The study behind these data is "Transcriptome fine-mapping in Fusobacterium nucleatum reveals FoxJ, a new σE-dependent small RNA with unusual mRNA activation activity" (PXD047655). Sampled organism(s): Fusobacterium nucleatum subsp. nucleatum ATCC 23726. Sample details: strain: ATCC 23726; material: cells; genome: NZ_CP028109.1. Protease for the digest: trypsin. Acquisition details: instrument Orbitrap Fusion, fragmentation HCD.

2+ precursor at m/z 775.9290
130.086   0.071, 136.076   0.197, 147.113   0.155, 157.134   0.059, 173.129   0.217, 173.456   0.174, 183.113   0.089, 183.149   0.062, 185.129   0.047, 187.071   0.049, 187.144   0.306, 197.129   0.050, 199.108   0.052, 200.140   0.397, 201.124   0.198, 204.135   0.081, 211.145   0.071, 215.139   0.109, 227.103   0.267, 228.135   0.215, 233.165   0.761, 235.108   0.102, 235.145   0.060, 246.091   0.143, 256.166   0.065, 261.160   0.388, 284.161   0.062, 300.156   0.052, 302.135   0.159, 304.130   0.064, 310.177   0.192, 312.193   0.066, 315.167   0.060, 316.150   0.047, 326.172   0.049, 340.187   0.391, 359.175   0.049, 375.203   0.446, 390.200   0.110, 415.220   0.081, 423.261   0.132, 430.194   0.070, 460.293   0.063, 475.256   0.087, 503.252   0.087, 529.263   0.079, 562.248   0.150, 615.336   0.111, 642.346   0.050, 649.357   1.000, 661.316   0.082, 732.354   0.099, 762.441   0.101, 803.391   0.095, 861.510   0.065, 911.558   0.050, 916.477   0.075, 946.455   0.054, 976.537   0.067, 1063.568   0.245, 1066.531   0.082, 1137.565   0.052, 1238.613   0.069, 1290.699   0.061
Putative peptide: FINISDVIPEIYK 99%
Modified residues: none
Error: +2.7 ppm
Share of listed intensity explained: 69%
Backbone bonds with an ion: 10 of 12
Species: Fusobacterium nucleatum
Measured neutral mass: 1549.843 Da
Stretches of unproven order: F1-I2, P9-E10
Annotation: 130.086 y1-NH3, 136.076 imm(Y), 147.113 y1, 173.129 int(IS-CO), 183.113 int(IS-H2O), 183.149 int(IP-CO), 199.108 int(PE-CO), 200.140 int(IN-CO), 201.124 int(IS), 211.145 int(IP), 227.103 int(PE), 228.135 int(IN), 233.165 a2, 261.160 b2, 302.135 int(SDV), 310.177 y2, 315.167 int(NIS), 316.150 int(ISD), 340.187 int(IPE), 375.203 b3, 415.220 int(ISDV), 423.261 y3, 430.194 int(NISD), 503.252 int(PEIY), 649.357 y5, 762.441 y6, 861.510 y7, 976.537 y8, 1063.568 y9, 1290.699 y11